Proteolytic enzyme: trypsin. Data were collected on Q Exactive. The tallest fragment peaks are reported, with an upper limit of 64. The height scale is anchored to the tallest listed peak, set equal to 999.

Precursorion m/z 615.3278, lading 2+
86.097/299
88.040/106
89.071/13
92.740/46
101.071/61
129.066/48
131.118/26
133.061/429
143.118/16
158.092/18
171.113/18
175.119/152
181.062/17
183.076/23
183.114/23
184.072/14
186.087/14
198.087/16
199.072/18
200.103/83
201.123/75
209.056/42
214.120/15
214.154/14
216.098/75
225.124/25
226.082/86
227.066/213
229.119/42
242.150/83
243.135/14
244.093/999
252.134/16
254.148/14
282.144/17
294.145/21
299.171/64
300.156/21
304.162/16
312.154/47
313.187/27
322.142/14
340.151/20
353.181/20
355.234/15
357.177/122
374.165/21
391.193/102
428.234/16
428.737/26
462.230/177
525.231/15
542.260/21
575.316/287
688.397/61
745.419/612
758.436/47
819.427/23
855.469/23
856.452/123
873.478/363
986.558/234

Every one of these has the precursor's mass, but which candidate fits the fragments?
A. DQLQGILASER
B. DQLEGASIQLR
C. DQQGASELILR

A - DQLQGILASER. Matching the b and y ions to the spectrum gives 12 for A, 5 for B and 3 for C.

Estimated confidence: 99%
Fragment assignments: 86.097 [imm(L/I)], 88.040 [a(1)], 101.071 [imm(Q)], 143.118 [int GI-28], 158.092 [y(1)-17], 171.113 [int GI], 175.119 [y(1)], 186.087 [int QG], 214.154 [int QL-28], 216.098 [a(2)], 226.082 [b(2)-18], 227.066 [b(2)-17], 242.150 [int QL], 244.093 [b(2)], 299.171 [int LQG], 304.162 [y(2)], 340.151 [b(3)-17], 355.234 [int GILA], 357.177 [b(3)], 374.165 [y(3)-17], 391.193 [y(3)], 428.234 [y(8)-18(2+)], 462.230 [y(4)], 525.231 [b(5)-17], 542.260 [b(5)], 575.316 [y(5)], 688.397 [y(6)], 745.419 [y(7)], 855.469 [y(8)-18], 856.452 [y(8)-17], 873.478 [y(8)], 986.558 [y(9)]